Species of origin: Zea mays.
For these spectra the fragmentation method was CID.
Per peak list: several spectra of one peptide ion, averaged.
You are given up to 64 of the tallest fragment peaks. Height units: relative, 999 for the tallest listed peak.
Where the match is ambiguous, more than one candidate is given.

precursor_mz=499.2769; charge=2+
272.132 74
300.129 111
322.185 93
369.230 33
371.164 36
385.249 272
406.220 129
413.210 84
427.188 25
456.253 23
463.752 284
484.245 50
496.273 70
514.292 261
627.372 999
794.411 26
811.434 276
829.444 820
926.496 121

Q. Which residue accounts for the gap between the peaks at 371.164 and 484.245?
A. Peak-to-peak difference 113.081; matches leucine or isoleucine (L/I), residue mass 113.084.

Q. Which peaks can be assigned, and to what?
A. 385.249 [y3] | 514.292 [y4] | 627.372 [y5] | 829.444 [y6] | 926.496 [y7] | 463.752 [y7++] | 371.164 [b3] | 484.245 [b4] | 496.273 [y4-H2O] | 811.434 [y6-H2O] | 406.220 [y6-H2O++] | 456.253 [a4] | 272.132 [int PW[Oxidation]-CO] | 300.129 [int PW[Oxidation]] | 413.210 [int PW[Oxidation]L]

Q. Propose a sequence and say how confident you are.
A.
1) APW[Oxidation]LEPLR (prob. 0.99)

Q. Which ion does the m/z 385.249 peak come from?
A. m/z 385.249, ion y3, the last 3 residues (PLR), charge 1+.

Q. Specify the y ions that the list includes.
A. y3, y4, y5, y6 and y7.

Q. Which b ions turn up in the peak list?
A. b3 and b4.

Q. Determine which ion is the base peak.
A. Peak at m/z 627.372, assigned y5: the last 5 residues (LEPLR), charge 1+.